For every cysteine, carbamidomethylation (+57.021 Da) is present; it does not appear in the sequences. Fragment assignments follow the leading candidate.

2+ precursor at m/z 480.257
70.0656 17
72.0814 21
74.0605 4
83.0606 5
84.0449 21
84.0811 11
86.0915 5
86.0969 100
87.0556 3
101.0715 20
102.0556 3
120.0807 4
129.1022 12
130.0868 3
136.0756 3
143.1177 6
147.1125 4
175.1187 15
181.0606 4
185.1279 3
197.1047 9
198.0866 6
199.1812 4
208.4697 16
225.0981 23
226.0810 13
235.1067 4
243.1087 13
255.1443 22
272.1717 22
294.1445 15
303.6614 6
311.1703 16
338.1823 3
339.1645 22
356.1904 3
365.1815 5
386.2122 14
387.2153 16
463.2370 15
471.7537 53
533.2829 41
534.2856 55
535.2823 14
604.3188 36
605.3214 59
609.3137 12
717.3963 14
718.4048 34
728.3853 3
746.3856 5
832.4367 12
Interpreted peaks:
y1: 175.1187
y2: 272.1717
y3: 386.2122
y4: 533.2829
y5: 604.3188
y6: 717.3963
b2: 243.1087
b3: 356.1904
y2-NH3: 255.1443
b2-H2O: 225.0981
b2-NH3: 226.0810
b3-H2O: 338.1823
b3-NH3: 339.1645
a1: 101.0715
internal LA: 185.1279
P immonium: 70.0656
Q-NH3 immonium: 84.0449
L/I immonium: 86.0969
N immonium: 87.0556
F immonium: 120.0807
Assignment: QNLAFNPR
Estimated confidence: secure, 99%
Mods: none; Elemental formula: C42H66N14O12; Calculated monoisotopic mass: 958.4985 Da; Neutral mass: 958.499 Da; Order not shown by the fragments: Q1-N2

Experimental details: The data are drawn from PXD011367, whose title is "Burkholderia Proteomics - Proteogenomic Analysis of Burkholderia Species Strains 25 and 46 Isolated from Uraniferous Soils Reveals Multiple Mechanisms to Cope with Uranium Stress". The sample was taken from Burkholderia sp. H5.7(2011). The digestion used trypsin. Instrument for these spectra: Q Exactive.